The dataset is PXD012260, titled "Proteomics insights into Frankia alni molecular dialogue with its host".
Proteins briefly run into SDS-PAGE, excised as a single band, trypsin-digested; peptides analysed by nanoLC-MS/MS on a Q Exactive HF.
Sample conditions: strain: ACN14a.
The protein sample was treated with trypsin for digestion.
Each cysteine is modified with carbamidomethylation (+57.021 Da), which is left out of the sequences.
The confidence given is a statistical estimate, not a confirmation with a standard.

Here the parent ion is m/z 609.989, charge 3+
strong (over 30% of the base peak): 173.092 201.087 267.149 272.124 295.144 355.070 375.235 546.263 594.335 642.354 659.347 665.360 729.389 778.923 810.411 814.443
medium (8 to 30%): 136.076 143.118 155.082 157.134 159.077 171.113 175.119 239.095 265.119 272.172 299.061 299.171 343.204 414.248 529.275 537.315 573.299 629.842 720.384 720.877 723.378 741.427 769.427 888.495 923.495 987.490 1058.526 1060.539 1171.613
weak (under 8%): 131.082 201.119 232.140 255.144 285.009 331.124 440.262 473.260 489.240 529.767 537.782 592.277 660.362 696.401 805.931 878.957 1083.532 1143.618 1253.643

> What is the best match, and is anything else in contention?
AEAVQALAEREGLDLSR 99%

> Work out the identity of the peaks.
175.119 (y1); 375.235 (y3); 660.362 (y6); 473.260 (y8(2+)); 537.782 (y9(2+)); 573.299 (y10(2+)); 629.842 (y11(2+)); 665.360 (y12(2+)); 729.389 (y13(2+)); 778.923 (y14(2+)); 814.443 (y15(2+)); 878.957 (y16(2+)); 201.087 (b2); 272.124 (b3); 642.354 (y6-H2O); 720.384 (y13-H2O(2+)); 720.877 (y13-NH3(2+)); 805.931 (y15-NH3(2+)); 173.092 (a2); 143.118 (internal AV-CO); 171.113 (internal AV); 299.171 (internal AVQ)

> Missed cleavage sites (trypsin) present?
1, on the C-terminal side of R10.

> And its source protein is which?
Phosphoserine phosphatase (serB, Q0RS21), residues 175 to 191.